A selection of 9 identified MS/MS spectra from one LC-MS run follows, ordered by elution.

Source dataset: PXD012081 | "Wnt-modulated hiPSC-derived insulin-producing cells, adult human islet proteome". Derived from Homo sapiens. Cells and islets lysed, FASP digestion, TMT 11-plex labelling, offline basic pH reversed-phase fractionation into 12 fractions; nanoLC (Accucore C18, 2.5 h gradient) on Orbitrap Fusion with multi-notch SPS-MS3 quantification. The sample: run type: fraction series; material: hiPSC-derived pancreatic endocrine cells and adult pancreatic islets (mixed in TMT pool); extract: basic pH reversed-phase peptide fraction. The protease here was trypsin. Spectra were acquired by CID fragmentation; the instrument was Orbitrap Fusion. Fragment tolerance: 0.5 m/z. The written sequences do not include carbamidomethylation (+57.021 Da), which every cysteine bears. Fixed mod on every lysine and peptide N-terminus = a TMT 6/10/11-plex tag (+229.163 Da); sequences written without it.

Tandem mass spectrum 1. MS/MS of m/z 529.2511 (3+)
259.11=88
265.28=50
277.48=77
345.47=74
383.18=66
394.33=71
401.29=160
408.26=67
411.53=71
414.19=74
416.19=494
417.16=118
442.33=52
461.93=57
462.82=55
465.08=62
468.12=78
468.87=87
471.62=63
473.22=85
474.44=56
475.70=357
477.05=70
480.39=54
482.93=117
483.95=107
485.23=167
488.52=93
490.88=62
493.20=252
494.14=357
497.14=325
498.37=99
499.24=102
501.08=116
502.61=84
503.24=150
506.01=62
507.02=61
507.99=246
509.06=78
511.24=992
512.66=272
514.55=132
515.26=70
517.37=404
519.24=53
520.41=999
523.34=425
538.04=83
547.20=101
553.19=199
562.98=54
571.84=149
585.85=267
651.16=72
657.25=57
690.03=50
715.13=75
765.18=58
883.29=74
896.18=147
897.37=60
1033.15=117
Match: YEENMHHPGSR 0.95
Modifications: only the fixed ones | Taxon: Homo sapiens
Peak annotations: 345.47 -> y6^2, 416.19 -> y4, 417.16 -> y4 13C, 468.12 -> y8^2, 494.14 -> a2, 517.37 -> b6^2, 523.34 -> precursor-H2O^3, 553.19 -> y5, 585.85 -> b7^2, 651.16 -> b3, 765.18 -> b4, 896.18 -> b5, 897.37 -> b5 13C, 1033.15 -> b6

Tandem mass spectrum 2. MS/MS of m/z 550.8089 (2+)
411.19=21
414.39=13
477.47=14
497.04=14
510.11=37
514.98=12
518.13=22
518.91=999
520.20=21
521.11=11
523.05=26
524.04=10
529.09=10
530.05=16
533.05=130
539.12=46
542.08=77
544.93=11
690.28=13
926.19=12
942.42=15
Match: AIM[+15.9949]EHVR 0.90
Modifications: oxidation on M3 | Taxon: Homo sapiens
Peak annotations: 411.19 -> y3, 523.05 -> y4-NH3, 524.04 -> y4-NH3 13C, 533.05 -> a3

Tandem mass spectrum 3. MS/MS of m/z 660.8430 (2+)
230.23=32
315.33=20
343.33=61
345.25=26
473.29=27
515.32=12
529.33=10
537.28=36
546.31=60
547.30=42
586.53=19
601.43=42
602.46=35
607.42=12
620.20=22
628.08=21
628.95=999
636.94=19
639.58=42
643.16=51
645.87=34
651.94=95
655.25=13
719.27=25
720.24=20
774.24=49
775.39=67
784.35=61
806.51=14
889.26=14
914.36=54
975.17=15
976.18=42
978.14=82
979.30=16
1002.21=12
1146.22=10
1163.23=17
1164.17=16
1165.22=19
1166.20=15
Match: LPSAADM[+15.9949]QSR 0.90
Modifications: oxidation on M7 | Taxon: Homo sapiens
Peak annotations: 315.33 -> a1, 343.33 -> b1, 537.28 -> y4, 651.94 -> precursor-H2O^2, 784.35 -> b6, 978.14 -> y9, 979.30 -> y9 13C

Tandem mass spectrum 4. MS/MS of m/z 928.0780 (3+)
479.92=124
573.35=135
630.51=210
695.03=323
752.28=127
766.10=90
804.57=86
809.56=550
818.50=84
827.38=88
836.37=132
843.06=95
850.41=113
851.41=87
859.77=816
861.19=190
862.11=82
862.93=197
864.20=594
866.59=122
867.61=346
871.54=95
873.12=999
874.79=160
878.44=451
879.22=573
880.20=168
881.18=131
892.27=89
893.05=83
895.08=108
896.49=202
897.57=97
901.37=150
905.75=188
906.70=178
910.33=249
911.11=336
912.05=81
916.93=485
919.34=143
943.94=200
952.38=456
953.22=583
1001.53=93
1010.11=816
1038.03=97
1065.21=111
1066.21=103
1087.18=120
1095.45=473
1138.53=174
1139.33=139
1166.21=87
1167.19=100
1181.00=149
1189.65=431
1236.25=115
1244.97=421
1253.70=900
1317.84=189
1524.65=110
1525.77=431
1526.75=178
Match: LRTQDDGEDENNTWNGNSTQQM 0.99
Modifications: only the fixed ones | Taxon: Homo sapiens
Peak annotations: 479.92 -> b6^2, 630.51 -> b9^2, 695.03 -> b10^2, 752.28 -> b11^2, 850.41 -> b13-H2O^2, 859.77 -> b13^2, 879.22 -> y8, 880.20 -> y8 13C, 952.38 -> b14^2, 1038.03 -> b16^2, 1065.21 -> y9, 1095.45 -> b17^2, 1138.53 -> b18^2

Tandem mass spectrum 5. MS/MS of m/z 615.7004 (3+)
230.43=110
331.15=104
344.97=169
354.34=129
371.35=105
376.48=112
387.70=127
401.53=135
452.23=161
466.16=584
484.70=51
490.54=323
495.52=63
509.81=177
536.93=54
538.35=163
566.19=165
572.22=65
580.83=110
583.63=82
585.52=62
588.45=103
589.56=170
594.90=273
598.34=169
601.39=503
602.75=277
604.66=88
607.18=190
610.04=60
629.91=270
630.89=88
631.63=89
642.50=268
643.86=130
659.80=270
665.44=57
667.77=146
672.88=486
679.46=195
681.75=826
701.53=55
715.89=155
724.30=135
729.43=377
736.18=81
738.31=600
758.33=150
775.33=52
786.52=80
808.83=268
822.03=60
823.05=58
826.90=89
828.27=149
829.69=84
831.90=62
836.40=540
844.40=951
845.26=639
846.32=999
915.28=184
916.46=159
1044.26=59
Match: TKIESGEGTIPVR 0.99
Modifications: only the fixed ones | Taxon: Homo sapiens
Peak annotations: 331.15 -> b1, 344.97 -> b2^2, 371.35 -> y3, 401.53 -> b3^2, 466.16 -> b4^2 or y4-H2O, 585.52 -> y5, 602.75 -> b7^2, 610.04 -> precursor-H2O^3, 642.50 -> y6, 681.75 -> b9^2, 738.31 -> b10^2, 758.33 -> y12^2, 786.52 -> b11^2, 828.27 -> y8, 836.40 -> b12^2

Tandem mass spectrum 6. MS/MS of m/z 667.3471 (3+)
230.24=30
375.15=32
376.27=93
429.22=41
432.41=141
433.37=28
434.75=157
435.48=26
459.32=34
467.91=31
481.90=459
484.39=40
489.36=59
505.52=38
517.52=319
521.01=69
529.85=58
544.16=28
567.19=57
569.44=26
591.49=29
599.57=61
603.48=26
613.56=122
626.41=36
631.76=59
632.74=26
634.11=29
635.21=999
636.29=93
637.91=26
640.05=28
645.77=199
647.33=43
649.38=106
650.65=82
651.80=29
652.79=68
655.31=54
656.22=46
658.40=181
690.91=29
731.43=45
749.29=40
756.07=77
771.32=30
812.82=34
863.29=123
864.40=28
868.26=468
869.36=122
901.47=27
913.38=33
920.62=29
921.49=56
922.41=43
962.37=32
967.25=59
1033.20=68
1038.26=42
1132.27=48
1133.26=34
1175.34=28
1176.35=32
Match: AMGPYNVAVPSDVSHAR 0.99
Modifications: only the fixed ones | Taxon: Homo sapiens
Peak annotations: 432.41 -> b6^2 or b2, 434.75 -> y8^2, 481.90 -> b7^2, 517.52 -> b8^2, 626.41 -> y12^2, 749.29 -> b5, 771.32 -> y7, 863.29 -> b6, 864.40 -> b6 13C, 868.26 -> y8, 869.36 -> y8 13C, 913.38 -> b16^2, 962.37 -> b7, 967.25 -> y9, 1038.26 -> y10

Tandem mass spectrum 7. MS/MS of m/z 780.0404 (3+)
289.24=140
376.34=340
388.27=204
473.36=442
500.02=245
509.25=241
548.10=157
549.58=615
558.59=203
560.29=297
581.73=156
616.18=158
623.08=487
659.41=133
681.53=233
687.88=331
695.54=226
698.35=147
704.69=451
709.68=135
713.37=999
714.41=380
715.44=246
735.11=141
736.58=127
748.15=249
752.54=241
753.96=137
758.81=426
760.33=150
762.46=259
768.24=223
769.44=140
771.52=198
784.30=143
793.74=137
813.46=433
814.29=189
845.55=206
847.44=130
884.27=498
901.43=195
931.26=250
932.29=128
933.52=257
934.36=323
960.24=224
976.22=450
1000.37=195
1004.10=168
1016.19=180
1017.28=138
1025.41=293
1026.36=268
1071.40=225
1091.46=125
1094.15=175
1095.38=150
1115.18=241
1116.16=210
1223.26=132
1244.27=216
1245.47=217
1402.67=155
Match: AYSFCGTVEYM[+15.9949]APEVVNR 0.99
Modifications: oxidation on M11
Peak annotations: 289.24 -> y2, 388.27 -> y3, 548.10 -> y9^2, 616.18 -> y5, 623.08 -> b9^2, 698.35 -> b4, 704.69 -> b10^2, 713.37 -> y6, 714.41 -> y6 13C, 784.30 -> y7, 813.46 -> b12^2, 931.26 -> y8, 932.29 -> y8 13C, 976.22 -> b15^2, 1016.19 -> b7, 1017.28 -> b7 13C, 1025.41 -> b16^2, 1223.26 -> y10, 1244.27 -> b9

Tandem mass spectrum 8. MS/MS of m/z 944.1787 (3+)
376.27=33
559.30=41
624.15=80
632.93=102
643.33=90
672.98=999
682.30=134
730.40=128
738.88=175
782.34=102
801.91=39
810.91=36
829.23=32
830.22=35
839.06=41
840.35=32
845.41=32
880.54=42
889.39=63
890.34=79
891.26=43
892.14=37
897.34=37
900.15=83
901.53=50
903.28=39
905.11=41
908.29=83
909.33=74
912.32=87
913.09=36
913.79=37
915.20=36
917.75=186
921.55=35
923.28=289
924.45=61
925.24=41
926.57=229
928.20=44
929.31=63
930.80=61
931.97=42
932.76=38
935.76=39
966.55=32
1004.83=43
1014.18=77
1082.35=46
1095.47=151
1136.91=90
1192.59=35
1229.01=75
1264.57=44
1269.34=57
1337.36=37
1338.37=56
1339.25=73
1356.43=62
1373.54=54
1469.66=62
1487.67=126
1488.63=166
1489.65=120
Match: SLEPEDEVEDDPKVTLEAK 0.90
Modifications: only the fixed ones | Taxon: Homo sapiens
Peak annotations: 376.27 -> y1, 624.15 -> y7^2, 730.40 -> y9^2, 889.39 -> y6, 900.15 -> b6, 901.53 -> y12^2, 1136.91 -> y16^2, 1487.67 -> b11

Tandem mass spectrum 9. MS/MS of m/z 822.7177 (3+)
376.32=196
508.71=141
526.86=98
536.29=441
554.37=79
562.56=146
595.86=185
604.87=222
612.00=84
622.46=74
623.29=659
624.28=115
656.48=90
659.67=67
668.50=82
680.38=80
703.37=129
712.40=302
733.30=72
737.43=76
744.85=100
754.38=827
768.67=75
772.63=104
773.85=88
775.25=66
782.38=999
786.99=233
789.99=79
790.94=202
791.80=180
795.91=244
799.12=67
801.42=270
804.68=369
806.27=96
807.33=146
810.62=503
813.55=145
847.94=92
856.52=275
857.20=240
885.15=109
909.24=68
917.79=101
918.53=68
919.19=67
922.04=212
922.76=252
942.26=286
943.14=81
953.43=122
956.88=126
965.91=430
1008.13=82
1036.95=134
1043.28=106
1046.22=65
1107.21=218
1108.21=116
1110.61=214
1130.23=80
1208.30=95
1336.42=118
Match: GLWM[+15.9949]DCVTQSTGMMSCK 0.98
Modifications: oxidation on M4 | Taxon: Homo sapiens
Peak annotations: 376.32 -> y1, 536.29 -> y2, 554.37 -> b7^2, 595.86 -> b8-H2O^2, 604.87 -> b8^2, 623.29 -> y3, 624.28 -> y3 13C, 659.67 -> b9-H2O^2, 680.38 -> y10^2, 703.37 -> b10-H2O^2, 712.40 -> b10^2, 733.30 -> b4, 737.43 -> y4-NH3, 754.38 -> y4, 782.38 -> b12-H2O^2, 847.94 -> b13-H2O^2, 857.20 -> b13^2, 885.15 -> y5, 922.76 -> b14^2, 942.26 -> y6, 943.14 -> y6 13C, 956.88 -> b15-H2O^2, 965.91 -> b15^2, 1036.95 -> b16-H2O^2, 1043.28 -> y7, 1046.22 -> b16^2, 1336.42 -> b9